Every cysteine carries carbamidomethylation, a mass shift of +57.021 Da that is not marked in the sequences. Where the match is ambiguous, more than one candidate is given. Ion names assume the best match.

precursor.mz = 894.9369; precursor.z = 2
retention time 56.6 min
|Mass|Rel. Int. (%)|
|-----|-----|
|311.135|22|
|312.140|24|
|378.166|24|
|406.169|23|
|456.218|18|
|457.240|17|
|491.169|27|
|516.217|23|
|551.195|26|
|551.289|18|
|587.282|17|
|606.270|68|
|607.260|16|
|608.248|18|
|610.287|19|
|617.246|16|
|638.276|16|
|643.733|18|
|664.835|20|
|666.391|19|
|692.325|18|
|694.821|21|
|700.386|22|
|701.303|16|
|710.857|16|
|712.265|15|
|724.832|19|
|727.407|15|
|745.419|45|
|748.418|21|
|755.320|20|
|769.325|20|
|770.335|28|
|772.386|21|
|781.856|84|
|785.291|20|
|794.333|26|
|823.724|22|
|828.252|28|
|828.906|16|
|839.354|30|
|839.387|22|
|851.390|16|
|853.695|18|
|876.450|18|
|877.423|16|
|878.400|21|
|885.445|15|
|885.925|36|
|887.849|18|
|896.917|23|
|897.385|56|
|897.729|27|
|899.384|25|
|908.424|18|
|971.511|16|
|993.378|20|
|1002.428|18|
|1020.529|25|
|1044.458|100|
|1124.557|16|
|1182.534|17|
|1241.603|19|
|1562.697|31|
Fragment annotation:
- y5, 606.270
- y6, 769.325
- y7, 897.385
- y8, 1044.458
- y13, 1562.697
- y13++, 781.856
- b7, 745.419
- b9, 1020.529
- b7-H2O, 727.407
- precursor-H2O++, 885.925
- int FSGN, 406.169
Plausible peptides:
  IIFSGNLFQYQEDSK [fairly confident]
Elemental formula: C82H121N19O26
Intensity explained: 32%
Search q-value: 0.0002
Neutral mass: 1787.859 Da

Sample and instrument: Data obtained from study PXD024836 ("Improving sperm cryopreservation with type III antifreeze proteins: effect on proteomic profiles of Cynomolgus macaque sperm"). Conditions of this sample: organism: Macaca fascicularis; material: sperm. The protease used was trypsin. Instrument for these spectra: timsTOF Pro.